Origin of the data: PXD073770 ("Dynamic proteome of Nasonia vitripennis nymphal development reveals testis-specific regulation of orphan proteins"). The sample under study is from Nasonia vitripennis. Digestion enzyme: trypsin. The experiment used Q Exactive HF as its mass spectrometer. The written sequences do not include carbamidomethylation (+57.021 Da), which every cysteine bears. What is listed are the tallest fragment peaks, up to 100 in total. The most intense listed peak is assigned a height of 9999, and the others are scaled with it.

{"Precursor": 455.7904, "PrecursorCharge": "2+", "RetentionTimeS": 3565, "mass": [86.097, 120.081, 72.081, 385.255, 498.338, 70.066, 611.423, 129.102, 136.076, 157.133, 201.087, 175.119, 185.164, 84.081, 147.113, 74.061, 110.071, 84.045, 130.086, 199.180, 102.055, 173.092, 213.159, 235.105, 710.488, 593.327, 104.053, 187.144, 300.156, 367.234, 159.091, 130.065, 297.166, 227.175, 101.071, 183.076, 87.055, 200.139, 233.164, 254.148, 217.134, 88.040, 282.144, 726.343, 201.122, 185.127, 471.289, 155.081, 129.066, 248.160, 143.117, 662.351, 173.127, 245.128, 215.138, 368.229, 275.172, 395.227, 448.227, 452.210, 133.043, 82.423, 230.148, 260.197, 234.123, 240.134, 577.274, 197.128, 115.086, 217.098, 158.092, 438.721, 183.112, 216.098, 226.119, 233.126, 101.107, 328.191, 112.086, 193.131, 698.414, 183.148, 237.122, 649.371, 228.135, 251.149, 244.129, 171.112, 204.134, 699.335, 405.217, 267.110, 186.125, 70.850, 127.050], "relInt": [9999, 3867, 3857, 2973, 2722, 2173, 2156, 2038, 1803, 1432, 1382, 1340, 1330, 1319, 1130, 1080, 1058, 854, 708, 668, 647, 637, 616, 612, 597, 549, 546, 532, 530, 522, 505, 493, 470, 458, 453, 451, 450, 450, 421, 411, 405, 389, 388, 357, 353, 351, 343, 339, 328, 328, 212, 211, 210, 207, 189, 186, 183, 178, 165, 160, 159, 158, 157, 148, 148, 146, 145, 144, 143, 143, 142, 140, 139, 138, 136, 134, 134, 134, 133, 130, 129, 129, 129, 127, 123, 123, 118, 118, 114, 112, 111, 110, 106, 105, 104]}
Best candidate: EAVILPLR, high, 98%
Calculated mass: 909.5648 Da
Error: +1.6 ppm
Bonds covered: 5 of 7
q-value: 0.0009
Protein match: vesicle-fusing ATPase (100118923, A0A7M7H6P5)
Location: 145-152
Precursor neutral mass: 909.566 Da
Annotated peaks:
imm(L/I)	86.10
imm(V)	72.08
y3	385.26
y4	498.34
imm(P)	70.07
y5	611.42
b2	201.09
y1	175.12
internal VI-28	185.16
imm(E-18)	84.05
internal IL-28	199.18
a1	102.06
a2	173.09
internal VI	213.16
y6	710.49
b3	300.16
internal IL	227.18
b2-18	183.08
b3-18	282.14
internal AV-28	143.12
y3-17	368.23
b4-18	395.23
y1-17	158.09
imm(R-17)	112.09
internal AV	171.11